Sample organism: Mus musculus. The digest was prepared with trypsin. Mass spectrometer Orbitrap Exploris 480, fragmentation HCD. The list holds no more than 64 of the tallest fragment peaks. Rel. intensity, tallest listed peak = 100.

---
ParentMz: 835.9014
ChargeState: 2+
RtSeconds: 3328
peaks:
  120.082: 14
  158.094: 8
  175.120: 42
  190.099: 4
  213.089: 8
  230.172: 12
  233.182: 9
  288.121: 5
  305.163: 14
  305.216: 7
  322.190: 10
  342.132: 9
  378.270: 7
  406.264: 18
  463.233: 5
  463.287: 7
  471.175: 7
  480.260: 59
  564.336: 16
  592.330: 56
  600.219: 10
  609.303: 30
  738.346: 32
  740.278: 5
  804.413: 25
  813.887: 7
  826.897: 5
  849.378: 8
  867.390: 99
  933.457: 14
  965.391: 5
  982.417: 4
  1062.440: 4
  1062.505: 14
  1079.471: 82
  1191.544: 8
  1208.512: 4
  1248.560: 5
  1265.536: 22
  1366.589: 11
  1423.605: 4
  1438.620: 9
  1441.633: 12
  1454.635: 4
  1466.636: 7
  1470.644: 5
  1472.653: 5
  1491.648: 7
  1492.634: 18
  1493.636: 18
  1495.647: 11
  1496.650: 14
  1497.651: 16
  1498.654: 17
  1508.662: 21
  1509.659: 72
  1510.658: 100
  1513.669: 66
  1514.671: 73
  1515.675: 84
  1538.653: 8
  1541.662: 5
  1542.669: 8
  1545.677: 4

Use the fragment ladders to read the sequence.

Taking the precursor at m/z 835.9014 with its charge of 2+, we get a neutral mass of 1669.788 Da.

Take water plus a proton (19.018) as the start and read the y series from the C-terminus:
y1 175.120: +156.102 = R
y2 322.190: +147.070 = F
y4 480.260: +158.070 = a gap (could be A + S, or G + T, in either order)
y5 609.303: +129.043 = E
y6 738.346: +129.043 = E
y7 867.390: +129.044 = E
y8 982.417: +115.027 = D
y9 1079.471: +97.054 = P
y10 1208.512: +129.041 = E
y11 1265.536: +57.024 = G
Intact peptide (MH+) less the final y ion: 405.26 = T with the terminal +304.21

The b ions, taken from the N-terminus, build up from a proton (1.007):
b1 406.264: +405.257 = T with the terminal +304.21
b2 463.287: +57.023 = G
b3 592.330: +129.043 = E
b5 804.413: +212.083 = a gap (could be D + P, in either order)
b6 933.457: +129.044 = E
b7 1062.505: +129.048 = E
b8 1191.544: +129.039 = E
b9 1248.560: +57.016 = G
MH+ minus water minus the last b ion: 404.22 = an unresolved gap

Across the two ladders, b 1248.560 to the complement of y 322.190: 101.05 = T

Result: (+304.21)-TGEPDEEEGTFR, 1669.776 Da (calculated).

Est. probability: 0.99
Assigned peaks: 120.082 [immonium F]; 158.094 [y1-NH3+]; 175.120 [y1+]; 213.089 [internal PD]; 288.121 [internal EGT]; 305.163 [y2-NH3+]; 305.216 [intact tag]; 322.190 [y2+]; 342.132 [internal EPD]; 378.270 [a1+]; 406.264 [b1+]; 463.233 [y4-NH3+]; 463.287 [b2+]; 471.175 [internal EPDE]; 480.260 [y4+]; 564.336 [a3+]; 592.330 [b3+]; 600.219 [internal PDEEE]; 609.303 [y5+]; 738.346 [y6+]; 804.413 [b5+]; 826.897 [precursor-H2O++]; 849.378 [y7-H2O+]; 867.390 [y7+]; 933.457 [b6+]; 965.391 [y8-NH3+]; 982.417 [y8+]; 1062.440 [y9-NH3+]; 1062.505 [b7+]; 1079.471 [y9+]; 1191.544 [b8+]; 1208.512 [y10+]; 1248.560 [b9+]; 1265.536 [y11+]